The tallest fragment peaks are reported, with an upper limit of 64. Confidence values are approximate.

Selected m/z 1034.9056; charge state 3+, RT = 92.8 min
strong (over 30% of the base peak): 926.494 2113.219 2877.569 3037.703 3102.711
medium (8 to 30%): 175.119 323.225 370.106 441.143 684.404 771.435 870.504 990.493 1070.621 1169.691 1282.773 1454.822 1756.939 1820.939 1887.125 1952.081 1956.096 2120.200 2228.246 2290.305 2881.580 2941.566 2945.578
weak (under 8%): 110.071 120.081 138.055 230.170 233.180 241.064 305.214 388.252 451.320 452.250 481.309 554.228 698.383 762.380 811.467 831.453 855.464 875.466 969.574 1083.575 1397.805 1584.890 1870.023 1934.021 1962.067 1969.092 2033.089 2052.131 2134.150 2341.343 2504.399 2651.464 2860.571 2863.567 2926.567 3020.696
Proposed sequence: (tmtpro)-M(ox)FYIDPEK(tmtpro)GDIVTVVSPALLDR
Confidence: near certain
Formula: C129[13C]14H230N28[15N]4O41S
Error: -0.6 ppm
Cleavages seen: 16 of 21
Protein match: Cadherin-13 (Cdh13, F1M7X3)
Organism: Rattus norvegicus
Precursor neutral mass: 3101.695 Da
Fragment matches:
- y(1)+, 175.119
- y(6)+, 684.404
- y(7)+, 771.435
- y(8)+, 870.504
- y(9)+, 969.574
- y(10)+, 1070.621
- y(11)+, 1169.691
- y(12)+, 1282.773
- y(13)+, 1397.805
- y(14)+, 1454.822
- y(15)+, 1887.125
- y(17)+, 2113.219
- y(18)+, 2228.246
- y(19)+, 2341.343
- y(20)+, 2504.399
- y(21)+, 2651.464
- b(1)+, 452.250
- b(3)+, 762.380
- b(4)+, 875.466
- b(5)+, 990.493
- b(10)+, 1820.939
- b(11)+, 1934.021
- b(12)+, 2033.089
- b(13)+, 2134.150
- b(3)-CH4SO+, 698.383
- b(4)-CH4SO+, 811.467
- b(5)-CH4SO+, 926.494
- b(8)-CH4SO+, 1584.890
- b(10)-CH4SO+, 1756.939
- b(11)-CH4SO+, 1870.023
- b(12)-CH4SO+, 1969.092
- precursor+, 3102.711
- int PEK(tmtpro)GD, 831.453
- imm(F), 120.081
- tag ion, 305.214

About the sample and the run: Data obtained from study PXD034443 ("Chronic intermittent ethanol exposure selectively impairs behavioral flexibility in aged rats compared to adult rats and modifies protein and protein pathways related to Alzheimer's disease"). Sample source (organism): Rattus norvegicus. Experimental condition: material: hippocampus; time: aged (70 weeks old at start); tmt mix: ethanol gavage and water gavage rats; fraction: 11. Enzyme used for proteolysis: trypsin. Tandem mass spectra were obtained on Q Exactive HF.